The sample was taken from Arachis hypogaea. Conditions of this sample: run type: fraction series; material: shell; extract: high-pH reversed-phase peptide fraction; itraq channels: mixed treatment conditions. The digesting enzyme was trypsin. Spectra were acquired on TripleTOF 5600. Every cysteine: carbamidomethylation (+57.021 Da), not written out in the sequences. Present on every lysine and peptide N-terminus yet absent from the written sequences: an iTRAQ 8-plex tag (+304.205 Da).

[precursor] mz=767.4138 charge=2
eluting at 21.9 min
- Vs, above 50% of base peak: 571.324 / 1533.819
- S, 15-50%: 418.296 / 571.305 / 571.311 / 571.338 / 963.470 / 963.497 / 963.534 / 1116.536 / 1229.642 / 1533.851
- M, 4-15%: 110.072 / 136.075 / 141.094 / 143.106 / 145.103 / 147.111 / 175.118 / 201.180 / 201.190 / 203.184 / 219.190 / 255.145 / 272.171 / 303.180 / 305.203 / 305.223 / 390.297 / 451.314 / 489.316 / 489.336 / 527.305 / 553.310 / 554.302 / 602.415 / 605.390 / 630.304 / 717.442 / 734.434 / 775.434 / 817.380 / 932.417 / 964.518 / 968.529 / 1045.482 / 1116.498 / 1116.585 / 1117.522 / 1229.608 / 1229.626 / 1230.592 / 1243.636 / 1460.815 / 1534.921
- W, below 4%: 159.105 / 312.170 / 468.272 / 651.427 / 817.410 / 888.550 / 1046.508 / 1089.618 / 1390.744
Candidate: IAIDMDPTTPR 0.99
Elemental formula: C59[13C]7H112N17[15N]O21S | Error: -2.9 ppm | Bonds covered: 7 of 10 | Stretches of unproven order: M5-D6, P7-T9
What each peak is: 175.118 (y1+); 272.171 (y2+); 571.324 (y5+); 817.380 (y7+); 932.417 (y8+); 1045.482 (y9+); 1116.536 (y10+); 418.296 (b1+); 489.336 (b2+); 602.415 (b3+); 717.442 (b4+); 963.497 (b6+); 255.145 (y2-NH3+); 553.310 (y5-H2O+); 554.302 (y5-NH3+); 390.297 (a1+); 1533.819 (precursor+)